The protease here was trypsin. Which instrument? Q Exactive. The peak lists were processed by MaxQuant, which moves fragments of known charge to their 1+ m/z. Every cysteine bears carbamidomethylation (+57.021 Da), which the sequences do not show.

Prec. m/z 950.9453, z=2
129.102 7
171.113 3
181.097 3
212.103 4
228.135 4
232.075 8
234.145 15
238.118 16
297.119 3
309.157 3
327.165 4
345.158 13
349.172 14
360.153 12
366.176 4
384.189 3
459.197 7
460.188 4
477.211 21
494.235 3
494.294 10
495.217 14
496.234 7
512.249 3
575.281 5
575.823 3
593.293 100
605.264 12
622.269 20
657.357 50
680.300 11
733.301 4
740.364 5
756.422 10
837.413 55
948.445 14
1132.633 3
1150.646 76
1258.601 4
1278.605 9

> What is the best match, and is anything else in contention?
[Gln->pyro-Glu]-QQGPTQGQQQPFPFDSK
Confidence: secure
Also possible: none found

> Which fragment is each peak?
129.10 -> y1-H2O, 212.10 -> a2, 234.15 -> y2, 297.12 -> b3, 309.16 -> int PTQ-H2O, 327.17 -> int PTQ, 349.17 -> y3, 360.15 -> int PFD, 384.19 -> int QGPT, 477.21 -> b5-H2O, 495.22 -> b5, 496.23 -> y4, 512.25 -> int PTQGQ, 575.28 -> y5-H2O, 593.29 -> y5, 605.26 -> b6-H2O, 680.30 -> b7, 740.36 -> y6, 837.41 -> y7, 948.45 -> y8-NH3, 1278.61 -> y11

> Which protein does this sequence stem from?
C2 NT-type domain-containing protein (Tb08.28F14.160, Q57W90), residues 572 to 588.

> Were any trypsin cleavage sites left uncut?
The peptide contains none.